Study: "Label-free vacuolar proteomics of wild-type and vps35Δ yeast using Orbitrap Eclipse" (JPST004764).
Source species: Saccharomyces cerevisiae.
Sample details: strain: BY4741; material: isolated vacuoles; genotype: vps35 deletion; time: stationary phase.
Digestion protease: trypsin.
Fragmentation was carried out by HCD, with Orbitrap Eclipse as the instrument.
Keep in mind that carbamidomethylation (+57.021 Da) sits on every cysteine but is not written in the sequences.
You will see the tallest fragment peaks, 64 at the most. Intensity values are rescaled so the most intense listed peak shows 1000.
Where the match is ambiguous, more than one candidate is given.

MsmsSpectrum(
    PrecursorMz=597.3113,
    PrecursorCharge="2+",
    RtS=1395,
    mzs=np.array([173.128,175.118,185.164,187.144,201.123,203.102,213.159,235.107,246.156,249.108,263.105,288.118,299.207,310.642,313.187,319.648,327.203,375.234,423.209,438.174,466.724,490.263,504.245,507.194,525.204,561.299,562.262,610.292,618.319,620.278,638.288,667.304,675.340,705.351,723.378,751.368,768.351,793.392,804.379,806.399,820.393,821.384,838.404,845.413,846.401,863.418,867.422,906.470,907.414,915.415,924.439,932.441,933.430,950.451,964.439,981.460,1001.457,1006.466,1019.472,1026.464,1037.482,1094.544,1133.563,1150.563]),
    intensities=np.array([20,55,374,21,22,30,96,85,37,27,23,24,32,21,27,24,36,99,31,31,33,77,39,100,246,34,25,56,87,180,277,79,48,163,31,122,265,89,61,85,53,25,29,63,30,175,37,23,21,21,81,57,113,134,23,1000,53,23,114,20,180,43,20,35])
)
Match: VIGGVTYEEAR
Match probability: 0.99
Mods: none; Theoretical neutral mass: 1192.6088 Da; Protein's organism: Saccharomyces cerevisiae; Neutral mass: 1192.608 Da; Order not shown by the fragments: none
Peak labels: [(175.118, "y1+"), (185.164, "a2+"), (213.159, "b2+"), (246.156, "y2+"), (299.207, "a4+"), (327.203, "b4+"), (504.245, "y4+"), (667.304, "y5+"), (768.351, "y6+"), (867.422, "y7+"), (907.414, "y8-NH3+"), (924.439, "y8+"), (964.439, "y9-NH3+"), (981.460, "y9+"), (1094.544, "y10+")]